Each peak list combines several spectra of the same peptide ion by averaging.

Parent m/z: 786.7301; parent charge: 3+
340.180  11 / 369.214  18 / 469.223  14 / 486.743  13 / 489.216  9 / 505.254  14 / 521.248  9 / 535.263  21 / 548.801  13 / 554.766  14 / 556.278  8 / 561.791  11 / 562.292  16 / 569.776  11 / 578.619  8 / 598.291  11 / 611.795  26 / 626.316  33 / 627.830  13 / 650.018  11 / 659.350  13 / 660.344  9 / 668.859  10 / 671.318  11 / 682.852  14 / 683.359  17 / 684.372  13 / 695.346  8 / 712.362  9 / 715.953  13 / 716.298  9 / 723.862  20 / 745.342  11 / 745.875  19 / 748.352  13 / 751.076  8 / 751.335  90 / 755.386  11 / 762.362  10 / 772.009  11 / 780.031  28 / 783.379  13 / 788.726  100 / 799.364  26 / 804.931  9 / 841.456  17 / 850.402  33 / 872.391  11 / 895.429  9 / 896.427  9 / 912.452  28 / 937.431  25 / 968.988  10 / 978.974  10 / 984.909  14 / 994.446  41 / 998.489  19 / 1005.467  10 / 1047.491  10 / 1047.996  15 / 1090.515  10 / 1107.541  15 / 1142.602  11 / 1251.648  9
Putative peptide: TGN(deam)FIHQLPLEIGSVSEISC(cam)R, strong, 95%
Mods: deamidation on N3 and carbamidomethylation on C20; Monoisotopic mass: 2357.1685 Da; Residues the ladder does not order: T1-H6, S16-E17, S19-R21
Labelled peaks: int PLE 340.180 | y8 2+ 469.223 | y9-NH3 2+ 489.216 | b9 2+ 505.254 | y4 535.263 | b10 2+ 561.791 | b10 2+ isotope 562.292 | b11 2+ 626.316 | b6 671.318 | b12 2+ 682.852 | b12 2+ isotope 683.359 | y13 2+ 723.862 | b14-H2O 2+ 745.875 | y6 751.335 | b7 799.364 | y7 850.402 | b8-NH3 895.429 | b8-NH3 isotope 896.427 | b8 912.452 | y8 937.431 | b18 2+ 968.988 | y9 994.446 | y10-NH3 1090.515 | y10 1107.541 | b11 1251.648

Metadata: Source species: Zea mays. Precursor fragmentation: CID.